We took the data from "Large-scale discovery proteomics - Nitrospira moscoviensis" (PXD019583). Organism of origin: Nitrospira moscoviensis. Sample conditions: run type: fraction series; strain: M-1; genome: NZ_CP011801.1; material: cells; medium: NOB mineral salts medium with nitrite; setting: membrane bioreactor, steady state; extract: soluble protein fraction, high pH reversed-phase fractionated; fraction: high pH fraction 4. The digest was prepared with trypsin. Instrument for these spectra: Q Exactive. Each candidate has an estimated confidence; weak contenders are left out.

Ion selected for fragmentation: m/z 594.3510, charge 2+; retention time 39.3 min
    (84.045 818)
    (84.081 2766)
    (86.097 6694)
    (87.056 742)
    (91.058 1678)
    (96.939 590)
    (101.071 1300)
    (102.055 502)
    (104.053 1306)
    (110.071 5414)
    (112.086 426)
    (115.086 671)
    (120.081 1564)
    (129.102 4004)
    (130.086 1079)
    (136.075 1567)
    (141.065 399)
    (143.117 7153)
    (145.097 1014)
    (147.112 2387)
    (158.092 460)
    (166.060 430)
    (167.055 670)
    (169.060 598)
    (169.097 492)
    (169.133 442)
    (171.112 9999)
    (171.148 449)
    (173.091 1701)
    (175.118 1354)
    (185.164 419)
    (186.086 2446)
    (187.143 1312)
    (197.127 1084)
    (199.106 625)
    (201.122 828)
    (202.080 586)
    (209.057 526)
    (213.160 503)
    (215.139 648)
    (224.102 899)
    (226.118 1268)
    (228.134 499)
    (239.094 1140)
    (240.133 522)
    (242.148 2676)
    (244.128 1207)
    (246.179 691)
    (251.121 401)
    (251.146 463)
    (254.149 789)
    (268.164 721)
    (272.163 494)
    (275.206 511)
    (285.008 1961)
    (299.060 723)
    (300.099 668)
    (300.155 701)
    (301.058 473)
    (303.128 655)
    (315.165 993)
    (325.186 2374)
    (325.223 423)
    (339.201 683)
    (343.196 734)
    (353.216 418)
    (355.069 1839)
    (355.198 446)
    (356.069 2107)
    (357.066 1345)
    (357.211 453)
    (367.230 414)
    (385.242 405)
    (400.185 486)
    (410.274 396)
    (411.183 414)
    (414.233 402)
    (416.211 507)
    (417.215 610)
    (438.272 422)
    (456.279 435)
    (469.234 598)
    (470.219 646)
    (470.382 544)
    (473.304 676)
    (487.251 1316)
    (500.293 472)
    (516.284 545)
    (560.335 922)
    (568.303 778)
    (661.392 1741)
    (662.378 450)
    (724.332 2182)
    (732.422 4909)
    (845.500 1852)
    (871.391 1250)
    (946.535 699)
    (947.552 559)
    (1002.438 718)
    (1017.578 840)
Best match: VAATIATSNLVK (99%)
Molecular formula: C52H94N14O17; Bonds covered: 9 of 11; Protein match: Arginine biosynthesis bifunctional protein ArgJ (argJ, A0A0K2GBD1); Protein's organism: Nitrospira moscoviensis; Order not shown by the fragments: V1-A2, N9-L10
Annotated peaks:
* 84.081 = Imm-K-NH3
* 86.097 = Imm-L/I
* 87.056 = Imm-N
* 129.102 = y1-H2O
* 130.086 = y1-NH3
* 143.117 = a2
* 147.112 = y1
* 171.112 = b2
* 226.118 = int(AAT-H2O)
* 242.148 = b3
* 244.128 = int(AAT)
* 246.179 = y2
* 303.128 = int(TSN)
* 315.165 = int(SNL)
* 325.186 = b4-H2O
* 343.196 = b4
* 357.211 = int(AATI)
* 414.233 = int(SNLV)
* 416.211 = int(TSNL)
* 438.272 = b5-H2O
* 456.279 = b5
* 473.304 = y4
* 500.293 = y10-H2O++
* 560.335 = y5
* 661.392 = y6
* 732.422 = y7
* 845.500 = y8
* 1017.578 = y10